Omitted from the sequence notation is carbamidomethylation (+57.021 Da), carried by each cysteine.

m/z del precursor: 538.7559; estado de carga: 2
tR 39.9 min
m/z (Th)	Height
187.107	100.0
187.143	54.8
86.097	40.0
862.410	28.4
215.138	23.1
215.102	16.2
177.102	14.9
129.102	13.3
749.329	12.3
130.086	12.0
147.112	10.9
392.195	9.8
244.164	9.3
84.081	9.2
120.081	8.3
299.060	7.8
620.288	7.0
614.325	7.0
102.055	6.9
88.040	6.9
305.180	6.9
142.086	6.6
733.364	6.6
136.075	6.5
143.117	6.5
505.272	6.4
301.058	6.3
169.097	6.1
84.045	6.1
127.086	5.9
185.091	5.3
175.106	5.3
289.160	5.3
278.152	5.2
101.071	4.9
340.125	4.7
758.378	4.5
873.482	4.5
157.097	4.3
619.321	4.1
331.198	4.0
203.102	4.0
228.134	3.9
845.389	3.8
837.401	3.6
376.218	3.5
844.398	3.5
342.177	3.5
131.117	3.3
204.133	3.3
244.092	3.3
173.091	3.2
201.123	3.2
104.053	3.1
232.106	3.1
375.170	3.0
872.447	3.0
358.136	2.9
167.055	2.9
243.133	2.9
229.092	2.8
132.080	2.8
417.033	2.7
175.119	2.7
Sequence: DVENNLNMK, probability 99%
Chemical formula: C43H73N13O17S; Monoisotopic mass: 1075.4968 Da; Mass error: +0.4 ppm; Share of listed intensity explained: 52%; Cleavages seen: 6 of 8; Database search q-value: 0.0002; From protein: Histidine biosynthesis trifunctional protein (HIS4, P00815); Location: 319-327; Precursor neutral mass: 1075.497 Da; Order not shown by the fragments: D1-V2, N5-L6
Fragment annotation: 147.112 y(1) | 278.152 y(2) | 392.195 y(3) | 619.321 y(5) | 733.364 y(6) | 862.410 y(7) | 215.102 b(2) | 129.102 y(1)-H2O | 130.086 y(1)-NH3 | 375.170 y(3)-NH3 | 844.398 y(7)-H2O | 88.040 a(1) | 187.107 a(2) | 228.134 int(NL) | 229.092 int(NN) | 244.092 int(EN) | 340.125 int(ENN-H2O) | 342.177 int(NNL) | 358.136 int(ENN) | 84.045 immonium E-H2O | 84.081 immonium K-NH3 | 86.097 immonium L/I | 102.055 immonium E | 104.053 immonium M

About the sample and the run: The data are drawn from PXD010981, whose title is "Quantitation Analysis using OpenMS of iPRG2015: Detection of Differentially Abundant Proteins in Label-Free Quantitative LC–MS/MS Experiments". In terms of species, the sample is from Saccharomyces cerevisiae. Benchmark study testing how statistical analysis affects the detection of differentially abundant proteins in label-free LC-MS/MS. Four samples with a constant yeast tryptic digest background were spiked with six proteins at different known amounts, and each sample was analysed in three acquisitions. This project holds the OpenMS analysis exported to mzTab. Sample details: strain: S288c (ATCC 204508); material: tryptic digest of whole cells with spiked-in protein digests; spike-in mixture: sample 1. Enzymatic digestion was performed using trypsin. Run on Q Exactive, fragmented with HCD.